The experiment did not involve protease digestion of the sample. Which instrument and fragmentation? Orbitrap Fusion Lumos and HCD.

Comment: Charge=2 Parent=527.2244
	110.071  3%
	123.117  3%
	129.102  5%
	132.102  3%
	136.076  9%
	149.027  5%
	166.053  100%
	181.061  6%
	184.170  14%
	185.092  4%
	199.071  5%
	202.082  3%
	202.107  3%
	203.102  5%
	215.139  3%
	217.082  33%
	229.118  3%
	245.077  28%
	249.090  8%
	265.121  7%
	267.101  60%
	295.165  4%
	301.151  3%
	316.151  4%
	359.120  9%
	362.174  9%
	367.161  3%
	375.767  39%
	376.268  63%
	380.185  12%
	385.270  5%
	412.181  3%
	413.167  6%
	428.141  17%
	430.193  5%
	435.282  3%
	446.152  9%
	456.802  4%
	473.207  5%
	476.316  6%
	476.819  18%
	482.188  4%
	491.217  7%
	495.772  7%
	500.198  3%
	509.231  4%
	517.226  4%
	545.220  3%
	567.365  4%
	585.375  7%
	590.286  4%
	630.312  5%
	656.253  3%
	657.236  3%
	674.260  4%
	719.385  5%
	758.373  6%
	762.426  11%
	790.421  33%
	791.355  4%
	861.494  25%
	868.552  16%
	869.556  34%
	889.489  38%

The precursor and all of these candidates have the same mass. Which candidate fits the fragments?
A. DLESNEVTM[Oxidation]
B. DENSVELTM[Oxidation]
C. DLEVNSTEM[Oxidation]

It's B: DENSVELTM[Oxidation]. Matched b and y fragment ions: 3 for A, 9 for B and 2 for C.

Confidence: almost certain
Fragment assignments:
  166.05 y1+
  202.08 int NS
  203.10 y2-CH4SO+
  215.14 int LT
  217.08 a2+
  229.12 int VE
  245.08 b2+
  249.09 y2-H2O+
  267.10 y2+
  301.15 int NSV
  316.15 int SVE
  359.12 b3+
  362.17 y3-H2O+
  380.19 y3+
  428.14 b4-H2O+
  430.19 int ENSV
  446.15 b4+
  491.22 y4-H2O+
  509.23 y4+
  517.23 a5+
  545.22 b5+
  590.29 y5-H2O+
  656.25 b6-H2O+
  657.24 b6-NH3+
  674.26 b6+
  791.36 y7-H2O+